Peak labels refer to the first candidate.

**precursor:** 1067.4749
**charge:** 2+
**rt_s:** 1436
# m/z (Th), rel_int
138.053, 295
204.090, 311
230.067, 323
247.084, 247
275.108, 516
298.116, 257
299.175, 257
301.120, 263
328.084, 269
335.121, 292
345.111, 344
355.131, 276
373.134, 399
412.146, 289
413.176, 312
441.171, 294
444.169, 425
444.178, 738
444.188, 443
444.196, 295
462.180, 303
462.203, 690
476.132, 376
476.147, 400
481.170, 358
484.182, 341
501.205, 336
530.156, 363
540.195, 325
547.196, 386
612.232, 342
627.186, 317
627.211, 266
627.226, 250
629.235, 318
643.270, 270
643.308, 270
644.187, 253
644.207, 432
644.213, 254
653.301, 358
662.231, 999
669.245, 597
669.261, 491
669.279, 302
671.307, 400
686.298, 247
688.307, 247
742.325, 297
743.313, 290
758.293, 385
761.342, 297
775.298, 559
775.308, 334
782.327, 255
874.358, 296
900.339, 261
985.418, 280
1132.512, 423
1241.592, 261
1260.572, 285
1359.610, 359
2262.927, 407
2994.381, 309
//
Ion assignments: b6 = 662.231 | internal AEDQ = 444.178 | b7 = 775.298 | b6-H2O = 644.207 | y4-H2O = 444.169 | y11 = 1132.512 | internal MDND = 476.147 | b5 = 547.196 | b7-NH3 = 758.293 | b5-NH3 = 530.156 | y13 = 1359.610 | internal DND = 345.111 | y4 = 462.180 | y7-H2O = 742.325 | b8 = 874.358 | y7-NH3 = 743.313 | y12 = 1260.572 | b9-NH3 = 985.418 | internal DQG = 301.120 | internal QGI = 299.175
Plausible peptides:
1. DAMDNDIVQGAEDQGIQGEE, probability 90%
Modified residues: none; Molecular formula: C84H132N24O39S; Precursor error: +25.7 ppm; Bond coverage: 6 of 19; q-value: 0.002; Taxon: Homo sapiens; Observed mass: 2132.935 Da; Residues the ladder does not order: D1-N5, G10-I16, Q17-E20

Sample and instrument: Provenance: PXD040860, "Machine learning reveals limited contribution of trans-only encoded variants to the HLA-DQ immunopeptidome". The sample comes from Homo sapiens. The sample: run type: fraction series; strain: IHW09063; material: HLA-homozygous B lymphoblastoid cells; medium: RPMI with 15% fetal bovine serum and sodium pyruvate; extract: HLA-DQ-bound peptides (SPVL3 antibody affinity eluate); fraction: RP-HPLC fraction 20. No protease step here; the peptides were measured undigested. MS instrument: TripleTOF 5600.